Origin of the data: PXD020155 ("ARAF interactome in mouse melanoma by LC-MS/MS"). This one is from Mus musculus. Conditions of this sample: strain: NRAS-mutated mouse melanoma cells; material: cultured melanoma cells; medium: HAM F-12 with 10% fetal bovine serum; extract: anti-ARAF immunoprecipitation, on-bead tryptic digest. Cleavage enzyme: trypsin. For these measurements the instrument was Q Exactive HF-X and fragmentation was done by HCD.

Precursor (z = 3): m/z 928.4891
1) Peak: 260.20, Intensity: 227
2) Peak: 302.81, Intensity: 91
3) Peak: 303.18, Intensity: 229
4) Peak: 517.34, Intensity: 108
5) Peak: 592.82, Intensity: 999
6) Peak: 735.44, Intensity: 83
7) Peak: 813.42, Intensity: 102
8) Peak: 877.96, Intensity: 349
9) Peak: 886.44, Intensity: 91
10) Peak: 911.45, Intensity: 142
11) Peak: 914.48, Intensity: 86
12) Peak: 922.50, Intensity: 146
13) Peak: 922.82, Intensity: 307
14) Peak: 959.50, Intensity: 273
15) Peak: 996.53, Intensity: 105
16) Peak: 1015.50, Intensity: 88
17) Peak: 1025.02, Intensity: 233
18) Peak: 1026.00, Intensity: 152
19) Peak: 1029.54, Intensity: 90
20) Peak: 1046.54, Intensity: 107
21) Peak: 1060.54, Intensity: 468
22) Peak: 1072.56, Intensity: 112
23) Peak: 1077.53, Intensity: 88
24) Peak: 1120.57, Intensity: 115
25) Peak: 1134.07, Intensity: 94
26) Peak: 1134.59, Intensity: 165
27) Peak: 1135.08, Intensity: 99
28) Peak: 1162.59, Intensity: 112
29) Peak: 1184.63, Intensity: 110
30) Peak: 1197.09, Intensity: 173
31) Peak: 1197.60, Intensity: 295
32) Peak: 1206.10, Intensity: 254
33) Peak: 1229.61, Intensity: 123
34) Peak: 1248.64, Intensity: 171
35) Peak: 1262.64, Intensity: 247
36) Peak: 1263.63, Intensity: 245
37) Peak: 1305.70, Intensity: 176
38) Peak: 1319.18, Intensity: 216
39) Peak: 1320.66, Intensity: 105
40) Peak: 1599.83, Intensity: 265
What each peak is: 260.20 is y_2 +LK; 517.34 is y_5 +GSL; 735.44 is y_7 +AF; 1029.54 is y_9 +YM; 1229.61 is y_11 +AE; 1599.83 is y_14 +WAL; 1184.63 is b_10; 592.82 is b_10++; 877.96 is b_15++; 959.50 is b_16++ +Y; 1025.02 is b_17++ +M; 1060.54 is b_18++ +A; 1134.07 is b_19++ +F; 1162.59 is b_20++ +G; 1206.10 is b_21++ +S; 1262.64 is b_22++ +L; 1319.18 is b_23++ +L; 1134.59 is y_20-H2O++; 1135.08 is y_20-NH3++; 1197.09 is b_21-H2O++; 1197.60 is b_21-NH3++; 922.50 is parent-H2O+++; 922.82 is parent-NH3+++
Proposed peptide: RELVTNRTVDWALAEYMAFGSLLK
Reliability: very likely, 90%
Not ruled out: none close
Theoretical neutral mass: 2782.4476 Da
Precursor mass error: -0.8 ppm
Matched intensity: 71%
Cleavages seen: 11 of 23
Precursor neutral mass: 2782.445 Da